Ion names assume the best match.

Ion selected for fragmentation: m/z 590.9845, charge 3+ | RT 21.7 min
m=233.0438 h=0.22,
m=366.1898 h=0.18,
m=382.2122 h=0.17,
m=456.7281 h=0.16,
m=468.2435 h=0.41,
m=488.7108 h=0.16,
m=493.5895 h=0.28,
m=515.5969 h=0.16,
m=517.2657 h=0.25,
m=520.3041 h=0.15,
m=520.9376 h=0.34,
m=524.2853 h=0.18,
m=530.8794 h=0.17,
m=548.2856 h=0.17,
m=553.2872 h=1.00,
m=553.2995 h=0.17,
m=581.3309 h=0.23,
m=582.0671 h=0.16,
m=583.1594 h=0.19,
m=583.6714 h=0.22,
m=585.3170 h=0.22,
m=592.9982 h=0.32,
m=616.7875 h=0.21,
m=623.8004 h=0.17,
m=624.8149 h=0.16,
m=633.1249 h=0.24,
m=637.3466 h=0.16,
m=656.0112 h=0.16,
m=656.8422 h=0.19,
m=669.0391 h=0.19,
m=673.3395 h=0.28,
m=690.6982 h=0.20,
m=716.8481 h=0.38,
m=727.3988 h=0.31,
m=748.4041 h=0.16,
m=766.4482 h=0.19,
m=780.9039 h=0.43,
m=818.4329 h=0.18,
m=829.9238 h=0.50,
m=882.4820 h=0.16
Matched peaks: y4 at 468.2435 | y5 +L at 581.3309 | y7 +GK at 766.4482 | y11++ at 623.8004 | y12++ +V at 673.3395 | y13++ +S at 716.8481 | y14++ +K at 780.9039 | y14+++ at 520.9376 | y15+++ +P at 553.2872 | b7 at 727.3988
Peptide: LPKSVSDYDGKLSSFK, probability 99%
PTMs: none | Chemical formula: C80H127N19O26 | Backbone bonds with an ion: 9 of 15 | Protein: Protein disulfide-isomerase (P4hb, P09103) | Residues: 263-278 | Taxon: Mus musculus | Measured neutral mass: 1769.932 Da

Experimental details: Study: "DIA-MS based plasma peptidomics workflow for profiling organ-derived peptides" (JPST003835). The sample was prepared from Mus musculus. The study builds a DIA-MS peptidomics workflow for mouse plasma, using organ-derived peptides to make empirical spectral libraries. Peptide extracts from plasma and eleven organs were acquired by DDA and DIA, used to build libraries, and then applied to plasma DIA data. Sample details: material: liver; extract: endogenous peptide extract. Digestion enzyme: none used. Recorded on timsTOF HT.